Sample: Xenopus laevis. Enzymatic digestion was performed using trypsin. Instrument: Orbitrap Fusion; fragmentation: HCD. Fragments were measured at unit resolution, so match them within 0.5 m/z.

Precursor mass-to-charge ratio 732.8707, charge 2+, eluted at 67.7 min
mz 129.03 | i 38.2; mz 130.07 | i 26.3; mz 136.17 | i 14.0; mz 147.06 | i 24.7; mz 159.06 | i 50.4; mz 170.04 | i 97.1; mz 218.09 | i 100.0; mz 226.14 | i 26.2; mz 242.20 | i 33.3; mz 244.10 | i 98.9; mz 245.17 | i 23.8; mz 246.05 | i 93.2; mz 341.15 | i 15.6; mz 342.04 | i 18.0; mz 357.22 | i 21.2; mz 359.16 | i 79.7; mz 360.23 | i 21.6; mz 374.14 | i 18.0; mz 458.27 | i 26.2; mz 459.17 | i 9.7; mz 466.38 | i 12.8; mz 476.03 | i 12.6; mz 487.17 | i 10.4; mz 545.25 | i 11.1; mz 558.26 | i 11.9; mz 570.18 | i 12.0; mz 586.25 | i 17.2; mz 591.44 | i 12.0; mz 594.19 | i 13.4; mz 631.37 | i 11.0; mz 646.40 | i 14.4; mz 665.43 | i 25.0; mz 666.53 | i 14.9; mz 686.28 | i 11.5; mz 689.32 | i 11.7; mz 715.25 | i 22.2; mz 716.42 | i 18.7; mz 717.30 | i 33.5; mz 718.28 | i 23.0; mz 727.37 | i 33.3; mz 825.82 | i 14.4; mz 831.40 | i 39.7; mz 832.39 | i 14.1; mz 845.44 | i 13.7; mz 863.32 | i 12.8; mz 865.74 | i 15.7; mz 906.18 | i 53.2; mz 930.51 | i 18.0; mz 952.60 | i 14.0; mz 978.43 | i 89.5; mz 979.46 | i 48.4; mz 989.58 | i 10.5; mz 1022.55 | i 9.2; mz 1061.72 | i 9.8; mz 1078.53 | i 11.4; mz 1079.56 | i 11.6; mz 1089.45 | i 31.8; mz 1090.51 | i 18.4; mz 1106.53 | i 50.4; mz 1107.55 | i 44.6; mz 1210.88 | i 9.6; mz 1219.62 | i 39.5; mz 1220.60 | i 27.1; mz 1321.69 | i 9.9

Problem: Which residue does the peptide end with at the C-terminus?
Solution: Lysine, i.e. K.

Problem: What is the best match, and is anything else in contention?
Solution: NMLQFNMQTLPK
ID confidence: confident, 99%
Alternative assignments: nothing close

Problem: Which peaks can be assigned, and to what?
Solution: [(129.03, "y_1-H2O"), (147.06, "y_1"), (218.09, "a_2"), (226.14, "y_2-H2O"), (244.10, "y_2"), (246.05, "b_2"), (341.15, "b_3-H2O"), (342.04, "b_3-NH3"), (357.22, "y_3"), (359.16, "b_3"), (360.23, "b_3 M+1"), (458.27, "y_4"), (487.17, "b_4"), (586.25, "y_5"), (717.30, "y_6"), (831.40, "y_7"), (832.39, "y_7 M+1"), (978.43, "y_8"), (979.46, "y_8 M+1"), (1089.45, "y_9-NH3"), (1090.51, "y_9-NH3 M+1"), (1106.53, "y_9"), (1107.55, "y_9 M+1"), (1219.62, "y_10"), (1220.60, "y_10 M+1")]

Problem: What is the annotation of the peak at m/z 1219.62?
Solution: What appears at m/z 1219.62 is y_10, namely the last 10 residues (LQFNMQTLPK), charge 1+.

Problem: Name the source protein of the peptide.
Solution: Eukaryotic translation initiation factor 3 subunit D (eif3d, Q7ZTM9), residues 113 to 124.